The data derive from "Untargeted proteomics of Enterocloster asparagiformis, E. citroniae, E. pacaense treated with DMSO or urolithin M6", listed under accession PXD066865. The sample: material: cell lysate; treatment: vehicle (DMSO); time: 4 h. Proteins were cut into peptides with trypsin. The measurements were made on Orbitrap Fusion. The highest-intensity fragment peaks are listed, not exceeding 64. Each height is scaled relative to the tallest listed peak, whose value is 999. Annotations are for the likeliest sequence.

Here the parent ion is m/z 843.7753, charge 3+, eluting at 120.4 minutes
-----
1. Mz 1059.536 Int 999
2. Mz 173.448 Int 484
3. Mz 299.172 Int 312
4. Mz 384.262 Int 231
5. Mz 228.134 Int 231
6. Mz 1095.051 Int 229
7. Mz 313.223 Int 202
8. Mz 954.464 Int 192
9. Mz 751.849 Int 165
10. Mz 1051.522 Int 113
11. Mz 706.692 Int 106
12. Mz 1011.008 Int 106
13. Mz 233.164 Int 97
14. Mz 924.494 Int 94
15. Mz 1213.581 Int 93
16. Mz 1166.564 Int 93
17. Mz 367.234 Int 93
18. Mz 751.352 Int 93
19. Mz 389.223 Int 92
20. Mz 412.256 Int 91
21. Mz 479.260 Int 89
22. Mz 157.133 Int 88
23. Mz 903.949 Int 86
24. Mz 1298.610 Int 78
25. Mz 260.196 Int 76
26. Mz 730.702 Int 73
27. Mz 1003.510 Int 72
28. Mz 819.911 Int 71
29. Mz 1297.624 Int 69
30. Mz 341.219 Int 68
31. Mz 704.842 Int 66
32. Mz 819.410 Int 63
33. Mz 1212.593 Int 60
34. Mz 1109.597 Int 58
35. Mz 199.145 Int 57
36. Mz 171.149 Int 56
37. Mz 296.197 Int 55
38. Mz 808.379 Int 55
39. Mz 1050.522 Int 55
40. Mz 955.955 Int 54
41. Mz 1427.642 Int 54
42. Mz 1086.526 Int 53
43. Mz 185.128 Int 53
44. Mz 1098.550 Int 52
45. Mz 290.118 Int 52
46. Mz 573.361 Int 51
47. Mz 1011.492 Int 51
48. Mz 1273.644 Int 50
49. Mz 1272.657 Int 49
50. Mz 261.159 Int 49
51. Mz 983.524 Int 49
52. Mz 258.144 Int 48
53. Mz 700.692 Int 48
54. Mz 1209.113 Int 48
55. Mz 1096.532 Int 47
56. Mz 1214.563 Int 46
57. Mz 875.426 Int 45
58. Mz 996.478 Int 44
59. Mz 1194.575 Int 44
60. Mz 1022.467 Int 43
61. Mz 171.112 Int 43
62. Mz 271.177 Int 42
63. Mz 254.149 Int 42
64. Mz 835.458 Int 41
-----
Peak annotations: 479.26 is y(4); 924.49 is y(8); 1109.60 is y(10); 1272.66 is y(11); 875.43 is y(15)^2; 903.95 is y(16)^2; 954.46 is y(17)^2; 1011.01 is y(18)^2; 1059.54 is y(19)^2; 1095.05 is y(20)^2; 171.11 is b(2); 228.13 is b(3); 341.22 is b(4); 412.26 is b(5); 258.14 is y(2)-NH3; 1050.52 is y(19)-H2O^2; 1086.53 is y(20)-NH3^2; 313.22 is a(4); 384.26 is a(5); 299.17 is internal-QIG
Best match: LGGLAPLTGNYAEYGKGFQIGFQK, confident, 99%
Calculated mass: 2528.3064 Da; Share of listed intensity explained: 50%; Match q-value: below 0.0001; Observed mass: 2528.304 Da; Residues whose order the peaks leave open: L1-G2, N10-E13, G15-K16, G17-I20, G21-K24